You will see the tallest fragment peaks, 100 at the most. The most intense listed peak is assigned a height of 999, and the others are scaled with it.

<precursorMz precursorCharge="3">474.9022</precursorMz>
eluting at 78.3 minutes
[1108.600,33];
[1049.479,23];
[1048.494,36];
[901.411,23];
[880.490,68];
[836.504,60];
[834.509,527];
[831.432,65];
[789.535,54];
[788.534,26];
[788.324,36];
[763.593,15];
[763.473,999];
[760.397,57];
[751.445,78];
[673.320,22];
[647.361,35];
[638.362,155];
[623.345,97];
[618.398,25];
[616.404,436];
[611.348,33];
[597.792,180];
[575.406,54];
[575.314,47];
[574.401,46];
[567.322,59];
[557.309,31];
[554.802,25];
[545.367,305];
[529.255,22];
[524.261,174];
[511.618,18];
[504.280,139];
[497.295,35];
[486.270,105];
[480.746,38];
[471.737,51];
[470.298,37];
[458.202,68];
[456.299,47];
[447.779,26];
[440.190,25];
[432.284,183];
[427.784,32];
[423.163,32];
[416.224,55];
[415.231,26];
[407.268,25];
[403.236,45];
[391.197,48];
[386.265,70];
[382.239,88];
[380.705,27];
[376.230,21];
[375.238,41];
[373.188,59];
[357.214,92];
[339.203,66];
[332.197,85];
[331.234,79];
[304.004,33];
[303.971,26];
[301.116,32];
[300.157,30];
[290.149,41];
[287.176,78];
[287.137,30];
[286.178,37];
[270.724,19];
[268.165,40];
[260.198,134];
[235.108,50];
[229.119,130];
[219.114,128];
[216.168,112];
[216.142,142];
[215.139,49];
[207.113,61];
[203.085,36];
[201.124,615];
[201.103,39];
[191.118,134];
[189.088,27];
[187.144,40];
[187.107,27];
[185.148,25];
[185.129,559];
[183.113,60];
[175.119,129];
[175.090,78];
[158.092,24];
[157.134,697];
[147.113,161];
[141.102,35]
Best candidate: DLFSEAHSEFLK
Match confidence: very strong
PTMs: none
Molecular formula: C65H95N15O21
Precursor error: +1.5 ppm
Explained intensity: 19%
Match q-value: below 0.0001
Species: Bos taurus
Precursor neutral mass: 1421.685 Da
Stretches of unproven order: D1-L2, S8-E9
Assignments: 147.113 (y1) | 201.124 (a2) | 229.119 (b2) | 260.198 (y2) | 380.705 (y6++) | 407.268 (y3) | 416.224 (y7++) | 471.737 (y8-H2O++) | 480.746 (y8++) | 524.261 (y9++) | 597.792 (y10++) | 623.345 (y5) | 760.397 (y6) | 831.432 (y7)
Probably co-isolated: MALDIEIATYRK, charge 3, m/z 475.26; its peaks: 203.085 (b2) | 638.362 (y5) | 751.445 (y6) | 880.490 (y7) | 1108.600 (y9)

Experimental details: Sample from Bos taurus. Sample details: material: testes parenchyma. For digestion, trypsin was used. Mass spectrometer: Q Exactive. Fragmentation method: HCD.